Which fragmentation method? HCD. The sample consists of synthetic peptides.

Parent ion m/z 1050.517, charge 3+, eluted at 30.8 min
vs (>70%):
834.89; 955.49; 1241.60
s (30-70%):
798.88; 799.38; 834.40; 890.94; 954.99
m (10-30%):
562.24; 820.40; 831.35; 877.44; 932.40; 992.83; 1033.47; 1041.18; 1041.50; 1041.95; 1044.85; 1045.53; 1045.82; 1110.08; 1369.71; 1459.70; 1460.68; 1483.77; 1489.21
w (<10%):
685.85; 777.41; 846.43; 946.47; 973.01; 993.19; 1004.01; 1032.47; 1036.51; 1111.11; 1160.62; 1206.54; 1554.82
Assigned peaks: {"562.24": "y4", "831.35": "y7 +GPD", "932.40": "y8 +T", "1241.60": "y11 +PIV", "1369.71": "y12 +K", "777.41": "y14++ +AI", "1032.47": "b9", "1206.54": "b11 +SS", "1459.70": "b14 +PGV", "798.88": "b15++ +H", "834.40": "b16++ +A", "890.94": "b17++ +I", "954.99": "b18++ +K", "946.47": "b18-NH3++", "1044.85": "parent-NH3+++", "799.38": "b15++ isotope", "834.89": "b16++ isotope", "955.49": "b18++ isotope"}
Possible peptides:
* SSPTTELRC[+57.0215]SSPGVHAIKPIVTGPDEEER: fairly confident
Formula: C132H217N39O48S | Calculated monoisotopic mass: 3148.5459 Da | Intensity explained: 72% | Measured neutral mass: 3148.529 Da | Order not fixed by the main ion series: S1-C9, P12-V14, P19-V21, G23-D25, E26-R29